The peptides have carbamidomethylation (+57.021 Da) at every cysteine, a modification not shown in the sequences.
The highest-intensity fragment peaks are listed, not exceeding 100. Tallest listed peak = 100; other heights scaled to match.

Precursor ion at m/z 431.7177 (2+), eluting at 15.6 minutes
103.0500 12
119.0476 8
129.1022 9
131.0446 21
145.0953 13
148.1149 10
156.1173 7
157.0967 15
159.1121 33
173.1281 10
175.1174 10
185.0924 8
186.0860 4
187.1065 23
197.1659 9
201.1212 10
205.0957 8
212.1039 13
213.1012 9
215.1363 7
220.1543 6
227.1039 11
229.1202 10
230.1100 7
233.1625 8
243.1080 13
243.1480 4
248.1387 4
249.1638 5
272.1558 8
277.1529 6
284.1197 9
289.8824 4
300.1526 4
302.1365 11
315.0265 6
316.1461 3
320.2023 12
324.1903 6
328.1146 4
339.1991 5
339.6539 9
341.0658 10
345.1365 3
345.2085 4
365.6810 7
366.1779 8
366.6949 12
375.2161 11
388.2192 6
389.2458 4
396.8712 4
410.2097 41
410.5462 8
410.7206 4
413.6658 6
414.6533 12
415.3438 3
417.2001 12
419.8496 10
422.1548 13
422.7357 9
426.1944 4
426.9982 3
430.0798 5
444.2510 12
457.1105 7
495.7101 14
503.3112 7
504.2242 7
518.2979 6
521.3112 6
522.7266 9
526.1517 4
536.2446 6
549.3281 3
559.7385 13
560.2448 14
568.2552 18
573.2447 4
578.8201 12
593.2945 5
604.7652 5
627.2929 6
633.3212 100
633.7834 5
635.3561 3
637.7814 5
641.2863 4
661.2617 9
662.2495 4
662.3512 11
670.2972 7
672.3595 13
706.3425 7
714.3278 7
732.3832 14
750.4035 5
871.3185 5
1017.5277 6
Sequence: (carb)-SVDETLR
Probability correct: 85%
Competing matches: none close
Modified residues: carbamylation on the N-terminus; Calculated mass: 861.4192 Da; Intensity explained: 22%; Cleavages seen: 5 of 6; Observed mass: 861.421 Da
Assigned peaks:
ion	m/z
a1	103.0500
b1	131.0446
y1	175.1174
b2-H2O	212.1039
b2	230.1100
b3	345.1365
y6++	366.6949
y3	389.2458
y4	518.2979
y5	633.3212
b6-H2O	670.2972
y6	732.3832

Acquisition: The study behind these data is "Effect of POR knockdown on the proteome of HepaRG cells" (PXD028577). This sample is of Homo sapiens origin. Sample conditions: strain: HepaRG; material: differentiated HepaRG cells; genotype: vector control. Proteins were digested with trypsin. Analysis was carried out on 6550 iFunnel Q-TOF LC/MS.